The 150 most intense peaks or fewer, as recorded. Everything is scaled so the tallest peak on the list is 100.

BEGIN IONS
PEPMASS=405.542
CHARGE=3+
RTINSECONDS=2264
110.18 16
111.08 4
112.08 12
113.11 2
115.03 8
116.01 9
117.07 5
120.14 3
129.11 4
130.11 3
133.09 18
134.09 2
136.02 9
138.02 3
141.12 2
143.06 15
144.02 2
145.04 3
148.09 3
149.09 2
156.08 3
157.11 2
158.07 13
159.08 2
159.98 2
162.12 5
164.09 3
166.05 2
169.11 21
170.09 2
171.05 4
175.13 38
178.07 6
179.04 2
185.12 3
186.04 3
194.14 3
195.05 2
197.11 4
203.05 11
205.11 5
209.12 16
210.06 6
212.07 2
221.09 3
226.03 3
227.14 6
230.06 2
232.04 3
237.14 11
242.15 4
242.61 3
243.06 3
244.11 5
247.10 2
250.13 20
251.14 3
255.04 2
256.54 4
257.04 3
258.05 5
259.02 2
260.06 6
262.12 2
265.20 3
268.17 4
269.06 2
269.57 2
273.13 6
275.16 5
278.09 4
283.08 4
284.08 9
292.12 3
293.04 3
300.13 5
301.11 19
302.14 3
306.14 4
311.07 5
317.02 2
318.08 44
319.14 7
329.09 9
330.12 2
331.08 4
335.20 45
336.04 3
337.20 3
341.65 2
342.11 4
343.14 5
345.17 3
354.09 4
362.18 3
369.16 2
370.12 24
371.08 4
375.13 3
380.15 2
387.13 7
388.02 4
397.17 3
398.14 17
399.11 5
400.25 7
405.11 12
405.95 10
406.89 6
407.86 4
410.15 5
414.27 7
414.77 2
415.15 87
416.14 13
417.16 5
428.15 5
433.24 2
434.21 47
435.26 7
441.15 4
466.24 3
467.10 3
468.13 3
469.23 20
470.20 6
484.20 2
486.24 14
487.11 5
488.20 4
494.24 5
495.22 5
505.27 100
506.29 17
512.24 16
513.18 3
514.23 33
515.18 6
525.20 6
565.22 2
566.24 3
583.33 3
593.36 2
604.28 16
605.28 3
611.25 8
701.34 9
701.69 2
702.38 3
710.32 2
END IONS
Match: (+57.02)-GYHVPVAVC(+57.02)R [probable]
Modifications: carbamidomethylation on the N-terminus and carbamidomethylation on C9 | Explained intensity: 48% | Bonds covered: 9 of 9 | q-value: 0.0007 | Residues whose order the peaks leave open: none
Fragment annotation: 505.27: y4, 415.15: b3, 434.21: y3, 335.20: y2, 318.08: y2-NH3, 175.13: y1, 514.23: b4, 250.13: a2, 469.23: y8²⁺, 506.29: y4 M+1, 110.18: imm(H), 604.28: y5, 486.24: a4, 158.07: y1-NH3, 416.14: b3 M+1, 136.02: imm(Y), 701.34: y6, 115.03: b1, 611.25: b5, 435.26: y3 M+1, 515.18: b4 M+1, 278.09: b2, 605.28: y5 M+1, 710.32: b6

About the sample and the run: Peptides were produced with trypsin as the protease. Frag. method: HCD. Low-resolution MS/MS; allow 0.5 m/z on fragment masses.